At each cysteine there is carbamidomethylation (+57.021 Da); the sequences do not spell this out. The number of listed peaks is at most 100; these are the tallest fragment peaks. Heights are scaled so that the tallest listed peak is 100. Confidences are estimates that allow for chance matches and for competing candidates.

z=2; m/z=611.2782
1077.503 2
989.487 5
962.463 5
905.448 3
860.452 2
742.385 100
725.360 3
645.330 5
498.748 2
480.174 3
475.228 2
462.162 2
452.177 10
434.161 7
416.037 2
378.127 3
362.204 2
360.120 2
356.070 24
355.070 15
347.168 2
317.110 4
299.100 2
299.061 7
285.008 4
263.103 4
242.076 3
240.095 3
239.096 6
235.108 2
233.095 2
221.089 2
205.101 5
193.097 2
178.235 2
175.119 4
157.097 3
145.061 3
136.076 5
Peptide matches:
1. GSDGYPGLQGDR	very high
Chemical formula: C50H76N16O20
Monoisotopic mass: 1220.5422 Da
Mass error: -0.3 ppm
Matched intensity: 60%
Source protein: Collagen alpha-1(IV) chain (LOC113501210, A0A7E5WBL6)
Location: 639-650
Observed mass: 1220.542 Da
Order not shown by the fragments: G1-S2, G7-L8, G10-D11
Peak labels:
* 175.12 = y1
* 347.17 = y3
* 475.23 = y4
* 645.33 = y6
* 742.39 = y7
* 905.45 = y8
* 962.46 = y9
* 1077.50 = y10
* 145.06 = b2
* 317.11 = b4
* 480.17 = b5
* 725.36 = y7-17
* 242.08 = b3-18
* 299.10 = b4-18
* 462.16 = b5-18
* 452.18 = a5
* 136.08 = immonium Y

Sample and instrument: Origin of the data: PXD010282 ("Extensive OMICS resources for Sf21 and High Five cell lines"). Species listed for the study: Spodoptera frugiperda and Trichoplusia ni. Sample details: strain: High Five; material: cells; extract: tryptic peptides, high pH reversed-phase prefractionated; method: MaxQuant Andromeda peak list, HCD FTMS. The digest was prepared with trypsin. Where isotope peaks gave a fragment's charge, it was converted to its singly charged m/z.